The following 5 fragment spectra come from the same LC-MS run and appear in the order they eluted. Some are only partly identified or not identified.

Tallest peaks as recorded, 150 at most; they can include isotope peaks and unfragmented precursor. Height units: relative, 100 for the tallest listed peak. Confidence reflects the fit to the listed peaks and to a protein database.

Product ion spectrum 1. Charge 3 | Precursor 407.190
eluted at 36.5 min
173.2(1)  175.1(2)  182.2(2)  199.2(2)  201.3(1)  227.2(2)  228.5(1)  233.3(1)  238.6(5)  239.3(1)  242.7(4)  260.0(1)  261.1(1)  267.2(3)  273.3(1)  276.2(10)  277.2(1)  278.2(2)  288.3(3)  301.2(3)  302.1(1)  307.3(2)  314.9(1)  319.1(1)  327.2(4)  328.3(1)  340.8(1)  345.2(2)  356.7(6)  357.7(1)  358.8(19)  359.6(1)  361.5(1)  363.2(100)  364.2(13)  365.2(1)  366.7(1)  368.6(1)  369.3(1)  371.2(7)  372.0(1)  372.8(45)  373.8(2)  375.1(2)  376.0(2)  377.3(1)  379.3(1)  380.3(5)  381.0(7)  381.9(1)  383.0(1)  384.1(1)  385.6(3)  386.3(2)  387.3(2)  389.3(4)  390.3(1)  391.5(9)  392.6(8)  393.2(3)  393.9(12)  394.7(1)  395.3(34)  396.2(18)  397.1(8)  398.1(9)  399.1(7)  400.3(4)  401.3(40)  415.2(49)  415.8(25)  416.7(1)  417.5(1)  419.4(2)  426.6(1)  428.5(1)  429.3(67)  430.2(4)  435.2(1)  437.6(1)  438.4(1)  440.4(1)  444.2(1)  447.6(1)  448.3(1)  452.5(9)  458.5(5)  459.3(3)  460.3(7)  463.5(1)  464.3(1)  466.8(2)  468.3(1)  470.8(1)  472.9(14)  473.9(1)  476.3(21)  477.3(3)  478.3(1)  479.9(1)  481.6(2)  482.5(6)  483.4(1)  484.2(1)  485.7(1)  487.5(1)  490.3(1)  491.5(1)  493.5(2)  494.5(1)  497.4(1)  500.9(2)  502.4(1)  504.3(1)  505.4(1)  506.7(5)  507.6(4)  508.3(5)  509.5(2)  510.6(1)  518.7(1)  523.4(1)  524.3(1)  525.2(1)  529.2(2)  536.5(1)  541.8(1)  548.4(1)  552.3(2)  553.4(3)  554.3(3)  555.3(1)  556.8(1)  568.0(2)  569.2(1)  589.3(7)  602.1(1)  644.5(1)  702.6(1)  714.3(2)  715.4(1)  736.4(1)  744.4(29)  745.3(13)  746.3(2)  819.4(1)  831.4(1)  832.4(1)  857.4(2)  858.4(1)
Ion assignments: none made
Putative peptide: not identified

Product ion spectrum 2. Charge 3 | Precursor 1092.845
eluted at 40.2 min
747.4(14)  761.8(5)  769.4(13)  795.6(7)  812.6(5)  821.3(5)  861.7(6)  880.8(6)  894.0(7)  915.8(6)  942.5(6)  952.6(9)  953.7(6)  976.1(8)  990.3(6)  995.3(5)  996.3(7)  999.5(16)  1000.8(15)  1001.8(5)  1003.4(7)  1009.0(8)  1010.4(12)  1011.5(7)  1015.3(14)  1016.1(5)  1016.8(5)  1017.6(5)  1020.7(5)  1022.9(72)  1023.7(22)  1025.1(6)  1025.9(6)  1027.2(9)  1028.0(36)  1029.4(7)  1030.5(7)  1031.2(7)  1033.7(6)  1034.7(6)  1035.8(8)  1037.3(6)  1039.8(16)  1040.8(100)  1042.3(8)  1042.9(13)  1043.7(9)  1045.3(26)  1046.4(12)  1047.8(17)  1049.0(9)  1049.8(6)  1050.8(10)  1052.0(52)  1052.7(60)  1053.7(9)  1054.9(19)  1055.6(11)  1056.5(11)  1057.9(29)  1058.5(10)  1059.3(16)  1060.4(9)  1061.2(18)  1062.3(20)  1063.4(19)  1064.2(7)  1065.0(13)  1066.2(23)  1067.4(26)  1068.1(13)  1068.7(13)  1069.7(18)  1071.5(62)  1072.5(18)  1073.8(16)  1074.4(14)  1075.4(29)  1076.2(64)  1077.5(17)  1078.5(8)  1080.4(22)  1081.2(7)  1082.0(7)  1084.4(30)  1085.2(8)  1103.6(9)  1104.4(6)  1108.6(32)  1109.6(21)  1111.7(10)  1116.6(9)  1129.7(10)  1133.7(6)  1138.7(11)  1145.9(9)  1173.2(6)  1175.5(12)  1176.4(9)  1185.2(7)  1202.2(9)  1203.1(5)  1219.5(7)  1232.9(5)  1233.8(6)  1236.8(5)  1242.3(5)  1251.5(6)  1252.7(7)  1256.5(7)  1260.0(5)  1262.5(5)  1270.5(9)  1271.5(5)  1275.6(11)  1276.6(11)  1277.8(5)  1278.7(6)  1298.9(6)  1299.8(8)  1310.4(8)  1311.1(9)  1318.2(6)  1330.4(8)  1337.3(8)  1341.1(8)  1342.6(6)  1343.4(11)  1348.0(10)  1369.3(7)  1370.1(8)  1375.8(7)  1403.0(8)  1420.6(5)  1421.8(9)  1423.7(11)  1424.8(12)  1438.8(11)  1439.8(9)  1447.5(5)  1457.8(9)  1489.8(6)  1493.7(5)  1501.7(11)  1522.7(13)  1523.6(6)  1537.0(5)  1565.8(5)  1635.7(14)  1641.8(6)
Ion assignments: 1076.2 -> b20-H2O++ | 1108.6 -> y10 | 1109.6 -> y10 iso1 | 1145.9 -> y21++ | 1202.2 -> y22++ | 1270.5 -> y23++ or b24++ | 1423.7 -> b13 | 1457.8 -> y27++ | 1501.7 -> b28++ | 1522.7 -> b14 | 1523.6 -> b14 iso1 | 1635.7 -> b15 | 1641.8 -> y15
Putative peptide: AYQETSGHLESGYVISGTC[+57.0215]QPSEGNLVHQK, probability 90%
PTMs: carbamidomethylation on C19
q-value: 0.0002

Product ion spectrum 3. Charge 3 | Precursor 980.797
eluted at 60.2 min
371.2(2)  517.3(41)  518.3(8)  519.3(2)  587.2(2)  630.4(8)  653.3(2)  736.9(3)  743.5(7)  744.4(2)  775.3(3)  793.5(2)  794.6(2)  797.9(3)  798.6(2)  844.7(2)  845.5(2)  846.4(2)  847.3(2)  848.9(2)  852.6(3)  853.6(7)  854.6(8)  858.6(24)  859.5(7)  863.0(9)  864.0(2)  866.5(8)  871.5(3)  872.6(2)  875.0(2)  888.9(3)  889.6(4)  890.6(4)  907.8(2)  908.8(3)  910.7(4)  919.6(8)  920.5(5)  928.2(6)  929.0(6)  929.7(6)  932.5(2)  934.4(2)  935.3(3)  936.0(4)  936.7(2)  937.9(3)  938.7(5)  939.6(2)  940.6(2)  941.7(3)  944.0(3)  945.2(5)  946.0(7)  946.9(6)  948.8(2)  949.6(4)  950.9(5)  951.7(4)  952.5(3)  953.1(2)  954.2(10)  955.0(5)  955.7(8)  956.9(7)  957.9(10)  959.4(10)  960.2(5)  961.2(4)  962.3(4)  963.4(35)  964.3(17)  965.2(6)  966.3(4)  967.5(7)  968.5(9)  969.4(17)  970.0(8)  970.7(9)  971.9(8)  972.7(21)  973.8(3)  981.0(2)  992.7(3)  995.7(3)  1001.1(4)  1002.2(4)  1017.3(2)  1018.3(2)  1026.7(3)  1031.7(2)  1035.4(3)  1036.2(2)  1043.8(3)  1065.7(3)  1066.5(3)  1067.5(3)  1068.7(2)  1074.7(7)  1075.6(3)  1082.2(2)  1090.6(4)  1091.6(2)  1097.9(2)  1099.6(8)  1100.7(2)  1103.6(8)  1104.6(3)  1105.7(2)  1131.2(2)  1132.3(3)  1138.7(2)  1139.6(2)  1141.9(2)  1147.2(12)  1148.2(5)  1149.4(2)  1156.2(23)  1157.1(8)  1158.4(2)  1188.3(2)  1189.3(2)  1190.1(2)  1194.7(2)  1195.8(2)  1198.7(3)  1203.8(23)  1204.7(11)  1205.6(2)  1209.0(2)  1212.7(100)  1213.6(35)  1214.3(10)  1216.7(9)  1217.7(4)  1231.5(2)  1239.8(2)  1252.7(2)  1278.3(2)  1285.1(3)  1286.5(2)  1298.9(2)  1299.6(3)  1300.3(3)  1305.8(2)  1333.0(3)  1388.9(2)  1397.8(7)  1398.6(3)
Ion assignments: 517.3 -> y4 | 518.3 -> y4 iso1 | 630.4 -> y5 | 743.5 -> y6 | 744.4 -> y6 iso1 | 863.0 -> b14++ | 871.5 -> y7 | 872.6 -> y7 iso1 | 919.6 -> b15++ | 972.7 -> y8 | 973.8 -> y8 iso1 | 1099.6 -> b18++ | 1103.6 -> y9 | 1104.6 -> y9 iso1 | 1147.2 -> b19-H2O++ | 1156.2 -> b19++ | 1203.8 -> b20-H2O++ | 1212.7 -> b20++ | 1216.7 -> y10 | 1217.7 -> y10 iso1
Putative peptide: EFC[+57.0215]ENLSADC[+57.0215]RENVIMTQILPC[+57.0215]IK, probability 99%
PTMs: carbamidomethylation on C3, carbamidomethylation on C10 and carbamidomethylation on C22
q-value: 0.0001
Source protein: Serine/threonine-protein phosphatase 2A 65 kDa regulatory subunit A alpha isoform (Ppp2r1a, Q76MZ3)
Organism: Mus musculus

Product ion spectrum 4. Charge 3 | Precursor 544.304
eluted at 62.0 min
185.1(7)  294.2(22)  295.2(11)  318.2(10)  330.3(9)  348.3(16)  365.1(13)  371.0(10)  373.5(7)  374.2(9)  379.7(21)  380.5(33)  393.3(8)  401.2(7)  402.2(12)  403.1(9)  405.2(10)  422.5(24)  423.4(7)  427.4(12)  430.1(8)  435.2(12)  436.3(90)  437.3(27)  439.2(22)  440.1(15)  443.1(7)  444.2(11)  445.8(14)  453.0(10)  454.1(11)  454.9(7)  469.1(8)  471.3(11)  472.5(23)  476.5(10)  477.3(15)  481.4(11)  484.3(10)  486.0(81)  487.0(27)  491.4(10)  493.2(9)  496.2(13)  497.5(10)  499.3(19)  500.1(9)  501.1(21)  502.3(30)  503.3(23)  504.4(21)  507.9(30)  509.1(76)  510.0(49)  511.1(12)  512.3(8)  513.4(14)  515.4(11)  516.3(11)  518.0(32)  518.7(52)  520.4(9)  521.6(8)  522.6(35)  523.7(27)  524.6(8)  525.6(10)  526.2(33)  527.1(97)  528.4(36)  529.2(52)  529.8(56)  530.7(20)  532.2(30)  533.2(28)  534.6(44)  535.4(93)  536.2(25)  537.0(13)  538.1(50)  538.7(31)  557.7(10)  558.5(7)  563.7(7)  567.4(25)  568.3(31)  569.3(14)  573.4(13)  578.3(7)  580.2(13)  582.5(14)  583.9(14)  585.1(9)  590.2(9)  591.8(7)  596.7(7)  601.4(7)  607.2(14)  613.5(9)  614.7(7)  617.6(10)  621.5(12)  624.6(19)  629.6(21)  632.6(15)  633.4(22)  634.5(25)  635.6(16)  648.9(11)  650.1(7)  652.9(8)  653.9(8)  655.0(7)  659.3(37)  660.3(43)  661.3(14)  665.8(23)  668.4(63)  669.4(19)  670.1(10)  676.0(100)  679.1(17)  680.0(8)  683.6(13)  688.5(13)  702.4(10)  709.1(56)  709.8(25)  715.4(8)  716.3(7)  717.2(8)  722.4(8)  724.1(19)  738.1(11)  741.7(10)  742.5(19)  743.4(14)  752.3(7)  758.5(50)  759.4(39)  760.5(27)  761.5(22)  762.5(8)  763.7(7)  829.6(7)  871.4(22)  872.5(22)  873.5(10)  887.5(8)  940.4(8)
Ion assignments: 380.5 -> b7++ or y6++ | 529.2 -> b5 | 534.6 -> b10++ | 660.3 -> b6 or y11++
Putative peptide: QLADTMVLPVIQFR, probability 30%

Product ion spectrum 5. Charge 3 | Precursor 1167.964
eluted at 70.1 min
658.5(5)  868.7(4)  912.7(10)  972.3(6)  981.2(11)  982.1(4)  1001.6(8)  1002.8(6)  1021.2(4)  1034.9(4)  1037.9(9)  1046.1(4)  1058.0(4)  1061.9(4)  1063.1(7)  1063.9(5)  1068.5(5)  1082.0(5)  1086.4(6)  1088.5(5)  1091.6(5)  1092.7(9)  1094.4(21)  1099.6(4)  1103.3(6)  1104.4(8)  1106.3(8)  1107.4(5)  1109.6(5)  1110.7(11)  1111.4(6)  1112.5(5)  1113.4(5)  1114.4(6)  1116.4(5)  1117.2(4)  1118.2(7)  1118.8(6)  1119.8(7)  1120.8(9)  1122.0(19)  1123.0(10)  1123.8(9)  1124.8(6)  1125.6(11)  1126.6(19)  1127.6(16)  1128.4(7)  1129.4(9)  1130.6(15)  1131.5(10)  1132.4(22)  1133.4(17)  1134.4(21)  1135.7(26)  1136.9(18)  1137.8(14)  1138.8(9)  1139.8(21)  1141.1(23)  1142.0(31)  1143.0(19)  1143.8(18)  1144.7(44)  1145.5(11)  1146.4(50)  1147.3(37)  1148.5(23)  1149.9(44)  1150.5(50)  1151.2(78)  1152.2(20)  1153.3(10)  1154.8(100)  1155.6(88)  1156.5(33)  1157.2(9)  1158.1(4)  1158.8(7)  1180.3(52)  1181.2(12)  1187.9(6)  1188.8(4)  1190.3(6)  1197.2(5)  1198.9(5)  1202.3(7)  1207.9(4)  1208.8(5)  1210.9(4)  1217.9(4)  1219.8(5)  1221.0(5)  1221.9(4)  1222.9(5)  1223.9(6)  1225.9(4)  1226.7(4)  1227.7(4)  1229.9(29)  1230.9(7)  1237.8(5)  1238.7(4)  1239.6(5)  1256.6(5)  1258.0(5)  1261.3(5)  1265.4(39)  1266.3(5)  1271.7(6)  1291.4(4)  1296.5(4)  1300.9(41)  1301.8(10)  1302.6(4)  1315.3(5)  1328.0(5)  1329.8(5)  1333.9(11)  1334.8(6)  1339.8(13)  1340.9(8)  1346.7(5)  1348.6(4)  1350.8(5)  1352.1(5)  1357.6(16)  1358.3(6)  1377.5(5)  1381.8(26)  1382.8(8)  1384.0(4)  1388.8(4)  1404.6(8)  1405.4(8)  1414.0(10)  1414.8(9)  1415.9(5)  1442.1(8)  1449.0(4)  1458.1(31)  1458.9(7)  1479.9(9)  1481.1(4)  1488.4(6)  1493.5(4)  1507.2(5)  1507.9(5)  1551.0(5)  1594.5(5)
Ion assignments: 912.7 -> y19++ | 981.2 -> y20++ | 1037.9 -> y21++ | 1094.4 -> y22++ | 1125.6 -> b12-H2O | 1126.6 -> b23++ or b12-NH3 | 1130.6 -> y35+++ | 1149.9 -> y12 | 1180.3 -> y24++ | 1229.9 -> y25++ | 1265.4 -> y26++ | 1300.9 -> y27++ | 1357.6 -> y28++ | 1458.1 -> y30++
Putative peptide: LNSSSVSNLAAVGDLLHSSQASLTAALGLRPAPAGR, probability 90%
PTMs: none
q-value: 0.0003
Source protein: Ras/Rap GTPase-activating protein SynGAP (Syngap1, F6SEU4)
Organism: Mus musculus

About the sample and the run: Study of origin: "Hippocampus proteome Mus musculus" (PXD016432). The sample originates from Mus musculus. Digestion was done with trypsin. Data were collected with CID fragmentation on Orbitrap Fusion ETD. MS2 resolution: low (0.5 m/z tolerance).